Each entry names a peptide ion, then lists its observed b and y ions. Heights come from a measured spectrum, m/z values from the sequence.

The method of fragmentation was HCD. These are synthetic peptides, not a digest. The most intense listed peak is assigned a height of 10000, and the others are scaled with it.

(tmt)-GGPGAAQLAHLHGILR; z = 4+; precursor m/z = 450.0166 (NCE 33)
175.119  1300 y1
282.508  200 y7 3+
287.192  400 b1
288.203  400 y2
298.187  700 y5 2+
343.882  200 y9 3+
344.213  5000 b2
354.729  400 y6 2+
401.287  200 y3
423.259  3201 y7 2+
441.266  500 b3
458.309  3201 y4
458.777  2800 y8 2+
498.287  10000 b4
515.319  2700 y9 2+
569.324  8799 b5
579.349  900 y10 2+
595.367  5400 y5
614.867  1400 y11 2+
640.362  2000 b6
650.386  200 y12 2+
670.375  200 b12 2+
678.897  400 y13 2+
708.452  3601 y6
768.420  600 b7
845.510  1500 y7
916.548  1200 y8
1029.632  300 y9

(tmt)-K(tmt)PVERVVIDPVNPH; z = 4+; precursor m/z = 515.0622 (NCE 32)
156.077  1100 y1
253.130  2300 y2
294.218  900 b1 2+
356.903  200 b5 3+
367.172  200 y3
422.948  100 b7 3+
456.800  100 b4 2+
460.643  200 b8 3+
498.985  10000 b9 3+
531.336  3501 b10 3+
563.294  1000 y5
564.359  2100 b11 3+
602.373  3999 b12 3+
735.907  100 y13 2+
747.974  900 b9 2+
796.500  300 b10 2+
846.035  500 b11 2+

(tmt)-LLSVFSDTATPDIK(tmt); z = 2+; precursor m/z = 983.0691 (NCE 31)
343.254  2800 b1
376.276  5601 y1
456.338  3601 b2
489.360  10000 y2
543.370  2300 b3
642.439  3000 b4
701.440  6099 y4
789.507  1899 b5
802.487  1500 y5
873.524  1000 y6
876.539  700 b6
991.566  3601 b7
1089.599  600 y8
1092.614  700 b8
1163.651  1100 b9
1176.631  900 y9
1264.699  2000 b10
1323.699  1200 y10
1422.768  300 y11
1476.778  1300 b12
1509.800  500 y12
1589.862  200 b13

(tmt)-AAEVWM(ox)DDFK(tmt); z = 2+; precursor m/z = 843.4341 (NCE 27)
301.207  2900 b1
372.244  2000 b2
376.276  2200 y1
501.287  5801 b3
523.344  10000 y2
600.355  5498 b4
638.371  4399 y3
753.398  1500 y4
786.435  2300 b5
900.433  800 y5
933.470  400 b6
1048.497  1200 b7
1086.513  1200 y6
1163.524  2000 b8
1185.581  600 y7
1310.592  200 b9
1314.624  300 y8
1385.661  500 y9

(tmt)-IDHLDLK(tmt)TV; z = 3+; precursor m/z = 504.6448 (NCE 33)
110.071  1300 immonium H
219.134  500 y2
298.174  4500 b3 2+
343.254  100 b1
354.716  1100 b4 2+
412.229  10000 b5 2+
458.281  3401 b2
468.771  900 b6 2+
527.827  200 y7 2+
576.392  2300 y3
595.340  5000 b3
647.400  500 b7 2+
689.476  1500 y4
804.503  2700 y5
823.451  300 b5
917.587  400 y6

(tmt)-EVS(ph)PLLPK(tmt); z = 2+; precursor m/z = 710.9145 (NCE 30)
359.213  2000 b1
376.276  700 y1
458.281  1500 b2
473.328  10000 y2
586.413  1500 y3
625.280  600 b3
699.497  200 y4
796.549  6401 y5
835.416  700 b5
948.500  1801 b6
963.548  100 y6
1062.616  100 y7

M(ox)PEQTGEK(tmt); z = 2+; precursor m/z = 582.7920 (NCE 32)
245.095  2800 b2
332.197  200 y4 2+
374.138  2600 b3
376.276  4299 y1
396.227  500 y5 2+
460.748  200 y6 2+
502.197  1500 b4
505.318  1801 y2
509.274  3101 y7 2+
562.340  10000 y3
603.244  700 b5
663.387  8599 y4
789.308  200 b7
791.446  4700 y5
920.489  1899 y6
1017.541  700 y7

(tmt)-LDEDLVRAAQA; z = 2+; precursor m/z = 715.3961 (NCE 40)
218.114  1000 y2
289.151  300 y3
343.254  2100 b1
458.281  4900 b2
516.289  700 y5
535.806  1500 b7 2+
571.324  400 b8 2+
587.324  1400 b3
606.843  500 b9 2+
615.357  900 y6
670.872  400 b10 2+
702.351  10000 b4
728.441  5698 y7
815.435  5898 b5
843.468  1300 y8
914.503  1500 b6
972.511  2700 y9
1087.538  1300 y10

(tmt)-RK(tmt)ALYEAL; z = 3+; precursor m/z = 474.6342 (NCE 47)
132.102  10000 y1
193.639  800 b1 2+
203.139  2200 y2
372.268  1899 b2 2+
386.271  3401 b1
407.787  3799 b3 2+
464.329  4800 b4 2+
518.816  1100 y7 2+
545.860  2500 b5 2+
610.382  900 b6 2+
743.529  500 b2
814.566  300 b3
1036.624  1000 y7

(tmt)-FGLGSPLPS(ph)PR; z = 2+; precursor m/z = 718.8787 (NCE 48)
175.119  7700 y1
272.172  10000 y2
377.239  3401 b1
434.260  5498 b2
547.344  3401 b3
604.366  5098 b4
691.398  7700 b5
788.450  900 b6
901.534  1300 b7